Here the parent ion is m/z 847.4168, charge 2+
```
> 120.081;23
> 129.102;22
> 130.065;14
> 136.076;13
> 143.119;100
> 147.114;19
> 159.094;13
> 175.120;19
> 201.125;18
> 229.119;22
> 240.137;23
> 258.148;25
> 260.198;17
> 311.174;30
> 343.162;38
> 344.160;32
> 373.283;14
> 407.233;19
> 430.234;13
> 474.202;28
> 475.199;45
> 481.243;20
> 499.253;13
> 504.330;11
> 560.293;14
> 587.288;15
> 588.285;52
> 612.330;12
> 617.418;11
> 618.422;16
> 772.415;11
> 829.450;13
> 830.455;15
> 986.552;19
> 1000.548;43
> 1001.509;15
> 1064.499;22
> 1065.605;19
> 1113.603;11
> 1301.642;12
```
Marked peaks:
- 147.114: y1 +K
- 407.233: y3 +PY
- 258.148: b2 +(+57.02)-IS
- 430.234: b4 +AT
- 129.102: y1-18
- 1301.642: y11-64
- 240.137: b2-18
- 311.174: b3-18
- 499.253: b5-18
- 612.330: b6-18
- 143.119: a1
- 120.081: imm F
- 136.076: imm Y
Putative peptide: (+57.02)-ISATSIFFESM(+15.99)PYK
Confidence: 0.40

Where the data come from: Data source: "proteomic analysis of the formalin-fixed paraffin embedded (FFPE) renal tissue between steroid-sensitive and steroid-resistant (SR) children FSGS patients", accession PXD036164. The sample was prepared from Homo sapiens. Sample details: material: kidney biopsy, formalin-fixed paraffin-embedded; clinical group: focal segmental glomerulosclerosis (children). The protein sample was treated with trypsin for digestion. Which instrument and fragmentation? Q Exactive HF and HCD.